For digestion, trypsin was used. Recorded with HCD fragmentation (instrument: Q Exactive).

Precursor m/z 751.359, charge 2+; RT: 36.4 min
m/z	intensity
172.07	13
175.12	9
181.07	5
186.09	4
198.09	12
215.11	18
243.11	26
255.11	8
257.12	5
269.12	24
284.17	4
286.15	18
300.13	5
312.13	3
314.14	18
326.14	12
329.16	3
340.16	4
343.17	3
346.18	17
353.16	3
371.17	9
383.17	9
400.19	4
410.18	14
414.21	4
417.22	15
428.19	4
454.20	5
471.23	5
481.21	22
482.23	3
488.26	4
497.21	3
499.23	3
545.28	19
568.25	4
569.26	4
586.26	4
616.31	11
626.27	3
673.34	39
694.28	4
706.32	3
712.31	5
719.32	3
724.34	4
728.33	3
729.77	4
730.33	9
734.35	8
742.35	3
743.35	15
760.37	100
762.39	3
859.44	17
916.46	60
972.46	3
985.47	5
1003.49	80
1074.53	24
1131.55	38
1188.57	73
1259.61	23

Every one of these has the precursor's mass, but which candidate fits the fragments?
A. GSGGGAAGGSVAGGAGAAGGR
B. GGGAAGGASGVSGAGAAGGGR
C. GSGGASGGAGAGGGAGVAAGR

Select B (GGGAAGGASGVSGAGAAGGGR). b and y ion matches: 4 for A, 21 for B and 2 for C.

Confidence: confident
Peak labels:
mz,ion
175.12,y1
346.18,y4
417.22,y5
488.26,y6
545.28,y7
673.34,y9
760.37,y10
859.44,y11
916.46,y12
1003.49,y13
1074.53,y14
1131.55,y15
1188.57,y16
1259.61,y17
172.07,b3
243.11,b4
314.14,b5
371.17,b6
428.19,b7
499.23,b8
742.35,b11
215.11,y2-NH3
329.16,y4-NH3
400.19,y5-NH3
471.23,y6-NH3
353.16,b6-H2O
410.18,b7-H2O
481.21,b8-H2O
568.25,b9-H2O
724.34,b11-H2O
286.15,a5
343.17,a6
186.09,int(GGA)
257.12,int(GGAA)